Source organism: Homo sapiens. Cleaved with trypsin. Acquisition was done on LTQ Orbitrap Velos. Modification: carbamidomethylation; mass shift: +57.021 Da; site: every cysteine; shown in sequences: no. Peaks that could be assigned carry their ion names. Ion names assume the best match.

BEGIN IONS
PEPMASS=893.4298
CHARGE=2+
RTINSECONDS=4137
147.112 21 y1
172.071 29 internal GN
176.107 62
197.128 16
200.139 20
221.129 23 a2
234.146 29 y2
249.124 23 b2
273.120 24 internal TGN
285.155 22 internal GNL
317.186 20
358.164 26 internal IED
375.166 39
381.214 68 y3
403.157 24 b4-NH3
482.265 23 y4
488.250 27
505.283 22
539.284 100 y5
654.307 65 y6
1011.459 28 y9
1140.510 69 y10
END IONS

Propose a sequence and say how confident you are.
FTGNLIEDIEDGTFSK
Assignment confidence: 99%

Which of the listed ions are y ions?
y1, y2, y3, y4, y5, y6, y9 and y10.

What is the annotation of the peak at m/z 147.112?
The peak at m/z 147.112 belongs to y1, i.e. the last residue (K), charge 1+.

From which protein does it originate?
Mimecan (OGN, P20774), residues 150 to 165.

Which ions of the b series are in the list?
b2.